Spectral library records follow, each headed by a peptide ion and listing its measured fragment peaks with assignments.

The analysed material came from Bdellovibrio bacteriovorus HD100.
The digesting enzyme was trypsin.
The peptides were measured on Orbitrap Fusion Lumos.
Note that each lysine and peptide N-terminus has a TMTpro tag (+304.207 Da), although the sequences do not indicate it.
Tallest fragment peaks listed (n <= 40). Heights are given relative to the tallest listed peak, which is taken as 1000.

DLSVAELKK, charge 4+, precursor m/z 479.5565
{201.087, 117} <int(AE)>
{226.812, 90}
{226.828, 215}
{230.170, 75}
{299.061, 59}
{300.061, 87}
{301.677, 56}
{305.214, 203} <whole tag>
{351.210, 89}
{356.070, 129}
{388.288, 227}
{420.241, 440} <b1>
{441.814, 110}
{442.314, 679} <y2^2+>
{451.319, 543} <y1>
{461.304, 83}
{498.856, 539} <y3^2+>
{505.329, 58} <a2>
{533.324, 305} <b2>
{554.374, 67} <y4-H2O^2+>
{563.377, 455} <y4^2+>
{592.361, 102} <a3>
{598.896, 690} <y5^2+>
{602.346, 870} <b3-H2O>
{619.355, 47}
{620.357, 1000} <b3>
{648.429, 46} <y6^2+>
{691.432, 77} <a4>
{701.413, 108} <b4-H2O>
{719.424, 383} <b4>
{722.484, 64}
{726.496, 68}
{790.461, 145} <b5>
{835.571, 71}
{919.503, 127} <b6>
{964.612, 79}
{968.623, 64}
{1035.650, 89}
{1037.652, 55}
{1039.663, 89}
Match confidence: very high

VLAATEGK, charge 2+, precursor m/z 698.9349
{226.819, 128}
{230.170, 208}
{233.180, 129}
{305.214, 267} <whole tag>
{376.287, 362} <a1>
{388.287, 65}
{404.282, 1000} <b1>
{451.319, 170} <y1>
{489.370, 38} <a2>
{508.340, 501} <y2>
{517.366, 590} <b2>
{560.407, 43} <a3>
{588.403, 557} <b3>
{637.383, 235} <y3>
{648.331, 37}
{659.440, 435} <b4>
{676.924, 36}
{689.932, 94} <parent-H2O^2+>
{738.430, 410} <y4>
{742.474, 34} <b5-H2O>
{760.487, 185} <b5>
{809.466, 403} <y5>
{832.450, 41}
{836.465, 40}
{871.523, 72} <b6-H2O>
{880.504, 435} <y6>
{889.529, 267} <b6>
{946.553, 96} <b7>
{964.554, 49}
{993.588, 611} <y7>
{1003.557, 37}
{1092.658, 108}
{1164.686, 78}
{1167.698, 133}
{1217.722, 59}
{1218.707, 65}
{1221.721, 67}
{1235.728, 979}
{1239.737, 822}
{1241.747, 513}
Match confidence: very high

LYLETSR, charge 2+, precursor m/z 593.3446
{226.812, 46}
{226.828, 118}
{230.170, 74}
{233.179, 41}
{239.095, 79}
{245.124, 55} <y2-NH3>
{262.150, 43} <y2>
{277.154, 42}
{285.009, 142}
{299.061, 84}
{305.214, 69} <whole tag>
{323.225, 31}
{346.171, 38} <y3-NH3>
{355.069, 238}
{363.198, 223} <y3>
{390.303, 52} <a1>
{418.297, 170} <b1>
{418.993, 36}
{451.319, 97}
{492.239, 33} <y4>
{571.331, 36}
{581.360, 246} <b2>
{584.338, 67} <parent-H2O^2+>
{605.322, 42} <y5>
{694.445, 151} <b3>
{768.387, 125} <y6>
{795.494, 27} <a4>
{811.430, 34}
{811.933, 44}
{823.485, 158} <b4>
{881.474, 39}
{924.533, 54} <b5>
{953.506, 48}
{956.510, 82}
{1007.517, 134}
{1012.538, 81}
{1013.534, 92}
{1024.541, 1000}
{1028.550, 600}
{1030.559, 591}
Match confidence: very high

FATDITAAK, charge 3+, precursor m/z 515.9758
{145.097, 55} <int(AT-CO)>
{173.092, 44} <int(AT)>
{201.123, 39}
{215.139, 14} <int(IT)>
{217.082, 20} <int(TD)>
{226.812, 19}
{226.828, 46}
{230.170, 17}
{233.180, 28}
{261.682, 10} <y2^2+>
{262.164, 13}
{303.682, 65}
{305.214, 45} <whole tag>
{312.155, 52} <int(TDI-H2O)>
{330.166, 15} <int(TDI)>
{361.195, 57}
{388.288, 22}
{424.286, 21} <a1>
{450.316, 18}
{451.319, 374} <y1>
{452.283, 158} <b1>
{459.257, 15}
{468.260, 62}
{477.267, 74}
{489.781, 29}
{521.353, 26}
{522.356, 476} <y2>
{523.318, 159} <b2>
{580.340, 11}
{593.393, 212} <y3>
{606.357, 94} <b3-H2O>
{624.367, 125} <b3>
{667.407, 12}
{694.441, 132} <y4>
{721.382, 29} <b4-H2O>
{738.393, 39}
{739.393, 1000} <b4>
{824.480, 20} <a5>
{852.476, 90} <b5>
{935.516, 58} <b6-H2O>
Match confidence: very high

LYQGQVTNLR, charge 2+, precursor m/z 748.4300
{226.822, 400}
{230.170, 165}
{233.180, 64}
{305.214, 190} <whole tag>
{323.226, 73}
{385.220, 66} <y3-NH3>
{390.302, 105} <a1>
{392.246, 83}
{418.298, 272} <b1>
{451.319, 178}
{468.281, 70}
{547.860, 111}
{548.364, 168}
{581.361, 132} <b2>
{583.308, 82}
{592.361, 109}
{593.366, 135}
{705.445, 102}
{706.449, 155}
{709.419, 122} <b3>
{739.433, 78}
{739.920, 88} <parent-NH3^2+>
{787.443, 107} <y7>
{804.519, 93}
{805.513, 103}
{894.498, 157} <b5>
{915.496, 125} <y8>
{935.590, 76}
{938.600, 68}
{940.607, 85}
{1078.563, 291} <y9>
{1191.655, 80}
{1266.704, 86}
{1317.686, 113}
{1321.726, 88}
{1323.724, 90}
{1334.718, 1000}
{1338.728, 700}
{1340.736, 673}
{1437.854, 67}
Match confidence: high